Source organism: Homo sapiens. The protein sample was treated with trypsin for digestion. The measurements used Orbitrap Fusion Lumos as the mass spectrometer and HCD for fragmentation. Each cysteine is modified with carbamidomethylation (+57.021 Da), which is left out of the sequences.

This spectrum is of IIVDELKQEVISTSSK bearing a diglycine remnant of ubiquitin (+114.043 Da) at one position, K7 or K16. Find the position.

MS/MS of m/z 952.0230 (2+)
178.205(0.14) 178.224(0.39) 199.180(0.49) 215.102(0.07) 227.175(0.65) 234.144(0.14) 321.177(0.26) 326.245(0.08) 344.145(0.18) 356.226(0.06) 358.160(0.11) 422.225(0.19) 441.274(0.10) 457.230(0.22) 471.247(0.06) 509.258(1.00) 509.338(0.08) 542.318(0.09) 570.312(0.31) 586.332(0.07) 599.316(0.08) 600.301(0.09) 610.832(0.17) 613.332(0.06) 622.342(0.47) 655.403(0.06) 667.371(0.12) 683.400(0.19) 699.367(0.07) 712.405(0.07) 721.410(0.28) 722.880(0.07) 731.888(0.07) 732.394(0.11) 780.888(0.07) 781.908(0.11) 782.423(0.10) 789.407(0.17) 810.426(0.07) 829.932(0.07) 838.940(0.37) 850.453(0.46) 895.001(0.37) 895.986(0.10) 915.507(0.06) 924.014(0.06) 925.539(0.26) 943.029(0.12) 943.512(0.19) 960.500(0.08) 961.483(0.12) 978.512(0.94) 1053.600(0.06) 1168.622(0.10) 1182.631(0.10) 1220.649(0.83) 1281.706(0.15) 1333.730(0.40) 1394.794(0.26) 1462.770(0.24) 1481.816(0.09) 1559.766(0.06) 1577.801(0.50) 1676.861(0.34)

Compatible with y5 at 509.258, y6 at 622.342 and y9 at 978.512: K7. Not compatible: K16. The site is K7, that is, IIVDELK(gg)QEVISTSSK.

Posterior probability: 0.99
Annotated peaks: a2 at 199.180; VD internal at 215.102; b2 at 227.175; y2 at 234.144; y3 at 321.177; b3 at 326.245; VDE internal at 344.145; DEL internal at 358.160; y4 at 422.225; b4 at 441.274; IVDE internal at 457.230; y5 at 509.258; a5 at 542.318; b5 at 570.312; K(gg)QEV internal at 599.316; DELK(gg) internal at 600.301; y10 2+ at 610.832; ELK(gg)Q internal at 613.332; y6 at 622.342; a6 at 655.403; y11 2+ at 667.371; b6 at 683.400; y7 at 721.410; y12-H2O 2+ at 722.880; y12 2+ at 731.888; y12 2+ M+1 at 732.394; y13-NH3 2+ at 780.888; y13 2+ at 789.407; y14-H2O 2+ at 829.932; y14 2+ at 838.940; y8 at 850.453; b7 at 925.539; precursor-H2O 2+ at 943.029; precursor-NH3 2+ at 943.512; y9-H2O at 960.500; y9-NH3 at 961.483; y9 at 978.512; b8 at 1053.600; b9 at 1182.631; y10 at 1220.649; b10 at 1281.706; y11 at 1333.730; b11 at 1394.794; y12 at 1462.770; b12 at 1481.816; y13 at 1577.801; y14 at 1676.861